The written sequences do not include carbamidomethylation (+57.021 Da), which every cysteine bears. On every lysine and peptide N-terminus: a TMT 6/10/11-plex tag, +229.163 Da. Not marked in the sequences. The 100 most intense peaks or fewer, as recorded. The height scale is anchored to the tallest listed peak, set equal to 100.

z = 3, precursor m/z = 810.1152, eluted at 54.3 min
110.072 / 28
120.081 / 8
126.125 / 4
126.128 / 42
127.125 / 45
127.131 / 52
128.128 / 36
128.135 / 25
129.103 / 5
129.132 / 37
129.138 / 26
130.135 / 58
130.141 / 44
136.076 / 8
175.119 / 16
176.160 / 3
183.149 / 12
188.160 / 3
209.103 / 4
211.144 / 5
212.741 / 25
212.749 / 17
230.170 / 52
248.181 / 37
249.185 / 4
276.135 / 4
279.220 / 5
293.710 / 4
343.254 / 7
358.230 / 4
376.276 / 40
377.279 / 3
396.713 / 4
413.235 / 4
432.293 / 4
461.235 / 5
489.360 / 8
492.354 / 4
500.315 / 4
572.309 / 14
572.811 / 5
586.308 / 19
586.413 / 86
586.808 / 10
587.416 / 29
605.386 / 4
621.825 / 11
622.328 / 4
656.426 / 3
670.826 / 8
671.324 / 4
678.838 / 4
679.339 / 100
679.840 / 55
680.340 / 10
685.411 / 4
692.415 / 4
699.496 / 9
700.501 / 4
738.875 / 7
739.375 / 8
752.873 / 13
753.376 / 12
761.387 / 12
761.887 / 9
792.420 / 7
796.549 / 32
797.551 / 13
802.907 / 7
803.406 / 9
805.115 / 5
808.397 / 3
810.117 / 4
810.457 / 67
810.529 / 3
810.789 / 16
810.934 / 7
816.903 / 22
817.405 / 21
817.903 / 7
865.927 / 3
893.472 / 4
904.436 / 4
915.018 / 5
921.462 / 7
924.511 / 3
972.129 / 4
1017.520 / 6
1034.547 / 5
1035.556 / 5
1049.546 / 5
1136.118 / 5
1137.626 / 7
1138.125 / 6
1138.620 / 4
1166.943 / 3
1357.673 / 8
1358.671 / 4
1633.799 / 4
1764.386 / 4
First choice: QYRDEIHADFQPLPIK, probability 0.99
Calculated mass: 2427.3316 Da; Matched intensity: 74%; Cleavages seen: 13 of 15; Source protein: arsenite-transporting ATPase (Synpcc7942_1259, Q31NT0); Location: 268-283; Neutral mass: 2427.324 Da; Order taken from the database: Y2-D4
Marked peaks:
- 376.276: y1+
- 489.360: y2+
- 586.413: y3+
- 293.710: y3++
- 699.496: y4+
- 796.549: y5+
- 358.230: b1+
- 792.420: b4+
- 396.713: b4++
- 921.462: b5+
- 461.235: b5++
- 1034.547: b6+
- 586.308: b7++
- 621.825: b8++
- 1357.673: b9+
- 679.339: b9++
- 752.873: b10++
- 816.903: b11++
- 904.436: b5-NH3+
- 1017.520: b6-NH3+
- 670.826: b9-NH3++
- 808.397: b11-NH3++
- 893.472: a5+
- 810.117: prec+++
- 183.149: internal-PL-CO
- 209.103: internal-HA
- 211.144: internal-PL
- 276.135: internal-FQ
- 110.072: imm. H
- 120.081: imm. F
- 136.076: imm. Y
- 230.170: intact tag
- 126.125: reporter ion
- 126.128: reporter ion
- 127.125: reporter ion
- 127.131: reporter ion
- 128.128: reporter ion
- 128.135: reporter ion
- 129.132: reporter ion
- 129.138: reporter ion
- 130.135: reporter ion
- 130.141: reporter ion
- 377.279: y1+ iso1
- 586.808: b7++ iso1
- 587.416: y3+ iso1
- 622.328: b8++ iso1
- 671.324: b9-NH3++ iso1
- 679.840: b9++ iso1
- 680.340: b9++ iso2
- 700.501: y4+ iso1
- 753.376: b10++ iso1
- 797.551: y5+ iso1
- 817.405: b11++ iso1
- 817.903: b11++ iso2
- 1035.556: b6+ iso1
- 1358.671: b9+ iso1

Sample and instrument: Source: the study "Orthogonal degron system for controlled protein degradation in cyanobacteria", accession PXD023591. Sample: Synechococcus elongatus PCC 7942 = FACHB-805. Recorded for this sample: strain: PCC 7942; method: TMT labelling, nanoLC-MS/MS Q Exactive HF-X, HCD DDA; mixed conditions: uninduced, 2 h induced, 4 h induced degron system (3 replicates each). Proteins were proteolysed with trypsin.